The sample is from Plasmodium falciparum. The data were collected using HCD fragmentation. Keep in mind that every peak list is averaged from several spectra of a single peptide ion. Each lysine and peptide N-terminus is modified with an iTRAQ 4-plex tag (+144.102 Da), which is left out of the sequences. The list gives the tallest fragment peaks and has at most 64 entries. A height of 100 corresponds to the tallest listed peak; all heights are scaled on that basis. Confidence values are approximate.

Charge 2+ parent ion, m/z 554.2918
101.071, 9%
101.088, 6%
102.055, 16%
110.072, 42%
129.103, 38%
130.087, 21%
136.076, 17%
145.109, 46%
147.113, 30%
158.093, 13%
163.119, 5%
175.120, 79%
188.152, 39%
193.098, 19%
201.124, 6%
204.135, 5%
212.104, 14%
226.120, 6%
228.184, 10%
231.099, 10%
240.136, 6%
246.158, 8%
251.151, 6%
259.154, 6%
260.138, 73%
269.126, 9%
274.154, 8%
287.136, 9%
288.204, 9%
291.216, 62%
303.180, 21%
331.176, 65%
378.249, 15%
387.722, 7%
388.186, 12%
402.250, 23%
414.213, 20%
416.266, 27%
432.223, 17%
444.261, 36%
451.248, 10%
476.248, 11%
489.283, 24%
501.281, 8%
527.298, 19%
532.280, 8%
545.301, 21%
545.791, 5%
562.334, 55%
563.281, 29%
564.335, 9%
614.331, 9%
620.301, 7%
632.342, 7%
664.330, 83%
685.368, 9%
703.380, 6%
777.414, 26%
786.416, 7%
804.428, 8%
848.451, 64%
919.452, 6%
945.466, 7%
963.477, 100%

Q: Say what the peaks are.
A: y1 +R = 175.120, y4 +ATE = 476.248, y5 +S = 563.281, y6 +T = 664.330, y7 +I = 777.414, y8 +A = 848.451, b1 +D = 260.138, b2 +A = 331.176, b3 +I = 444.261, b5 +TS = 632.342, b6 +A = 703.380, b7 +T = 804.428, y1-17 = 158.093, y2-17 = 287.136, y3-17 = 388.186, b4-18 = 527.298, b5-18 = 614.331, b6-18 = 685.368, b7-18 = 786.416, a2 = 303.180, a3 = 416.266, internal TE = 231.099, imm(E) = 102.055, intact tag = 145.109

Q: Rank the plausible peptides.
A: {"DAITSATER": "99%"}

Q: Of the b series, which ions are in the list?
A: b1, b2, b3, b5, b6 and b7.